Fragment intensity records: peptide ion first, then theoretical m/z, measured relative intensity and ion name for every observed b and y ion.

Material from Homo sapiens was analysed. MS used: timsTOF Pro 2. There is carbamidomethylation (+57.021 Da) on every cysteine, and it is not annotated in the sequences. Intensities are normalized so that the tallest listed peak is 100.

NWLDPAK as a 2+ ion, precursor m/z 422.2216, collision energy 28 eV
mz[301.130]=100 [b2]
mz[543.314]=94 [y5]
mz[315.203]=83 [y3]
mz[430.230]=69 [y4]
mz[729.393]=63 [y6]
mz[414.214]=43 [b3]

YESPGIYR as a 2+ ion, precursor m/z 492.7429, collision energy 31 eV
mz[508.288]=100 [y4]
mz[293.113]=57 [b2]
mz[605.341]=53 [y5]
mz[451.266]=50 [y3]
mz[692.373]=49 [y6]
mz[380.145]=44 [b3]
mz[821.415]=39 [y7]
mz[338.182]=34 [y2]
mz[647.304]=26 [b6]

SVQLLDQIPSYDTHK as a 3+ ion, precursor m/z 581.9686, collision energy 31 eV
mz[847.394]=100 [y7]
mz[424.201]=44 [y7^2]
mz[960.479]=38 [y8]
mz[544.772]=37 [y9^2]
mz[428.250]=34 [b4]
mz[658.828]=33 [y11^2]
mz[315.166]=31 [b3]
mz[663.310]=26 [y5]
mz[779.399]=25 [y13^2]
mz[750.342]=24 [y6]
mz[1203.564]=20 [y10]
mz[541.334]=19 [b5]
mz[784.420]=17 [b7]
mz[656.361]=6 [b6]

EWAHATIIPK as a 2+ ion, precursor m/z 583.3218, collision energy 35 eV
mz[244.166]=100 [y2]
mz[779.477]=89 [y7]
mz[809.394]=84 [b7]
mz[524.225]=69 [b4]
mz[696.310]=61 [b6]
mz[595.262]=59 [b5]
mz[642.419]=50 [y6]
mz[922.478]=49 [b8]
mz[850.515]=37 [y8]
mz[316.129]=30 [b2]
mz[571.381]=30 [y5]
mz[357.250]=29 [y3]
mz[1036.594]=5 [y9]

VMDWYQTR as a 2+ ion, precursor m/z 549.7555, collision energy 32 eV
mz[567.289]=100 [y4]
mz[868.395]=95 [y6]
mz[404.225]=87 [y3]
mz[753.368]=71 [y5]
mz[999.435]=61 [y7]
mz[276.167]=47 [y2]

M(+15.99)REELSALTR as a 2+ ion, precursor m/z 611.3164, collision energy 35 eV
mz[547.320]=100 [y5]
mz[562.229]=75 [b4]
mz[460.288]=54 [y4]
mz[946.466]=53 [b8]
mz[762.345]=45 [b6]
mz[1047.514]=42 [b9]
mz[918.489]=41 [y8]
mz[833.382]=40 [b7]
mz[389.251]=37 [y3]
mz[789.446]=36 [y7]
mz[675.313]=33 [b5]
mz[660.404]=31 [y6]

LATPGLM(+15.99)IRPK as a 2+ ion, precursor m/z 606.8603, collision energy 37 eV
mz[830.492]=100 [y7]
mz[1028.592]=97 [y9]
mz[660.386]=87 [y5]
mz[513.351]=75 [y4]
mz[927.544]=63 [y8]
mz[286.176]=60 [b3]
mz[400.267]=57 [y3]
mz[813.454]=44 [b8]
mz[440.250]=42 [b5]
mz[773.470]=20 [y6]
mz[1099.629]=19 [y10]

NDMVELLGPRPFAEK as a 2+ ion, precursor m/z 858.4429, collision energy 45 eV
mz[347.193]=100 [y3]
mz[901.489]=91 [y8]
mz[1256.700]=80 [y11]
mz[361.118]=78 [b3]
mz[589.229]=74 [b5]
mz[276.155]=69 [y2]
mz[1127.657]=69 [y10]
mz[460.186]=65 [b4]
mz[815.397]=65 [b7]
mz[230.077]=64 [b2]
mz[1014.573]=64 [y9]
mz[591.314]=58 [y5]
mz[844.468]=55 [y7]
mz[702.313]=53 [b6]
mz[1355.768]=52 [y12]
mz[1569.773]=45 [b14]
mz[1125.572]=41 [b10]
mz[1440.730]=26 [b13]

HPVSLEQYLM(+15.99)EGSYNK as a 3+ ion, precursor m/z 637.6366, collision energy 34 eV
mz[791.405]=100 [b7]
mz[697.315]=84 [y6]
mz[534.303]=69 [b5]
mz[477.738]=55 [b8^2]
mz[844.351]=45 [y7]
mz[957.435]=43 [y8]
mz[663.346]=41 [b6]
mz[560.753]=40 [y9^2]
mz[261.156]=39 [y2]
mz[422.679]=36 [y7^2]
mz[479.221]=36 [y8^2]
mz[568.273]=35 [y5]
mz[511.251]=35 [y4]
mz[954.468]=33 [b8]
mz[421.219]=29 [b4]
mz[424.219]=20 [y3]
mz[1067.552]=15 [b9]
mz[1120.498]=11 [y9]

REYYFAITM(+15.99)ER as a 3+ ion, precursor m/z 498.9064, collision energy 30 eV
mz[552.245]=100 [y4]
mz[612.278]=81 [b4]
mz[449.214]=71 [b3]
mz[276.626]=68 [y4^2]
mz[830.383]=49 [b6]
mz[451.197]=43 [y3]
mz[736.366]=38 [y6]
mz[665.329]=36 [y5]
mz[883.434]=32 [y7]
mz[759.346]=29 [b5]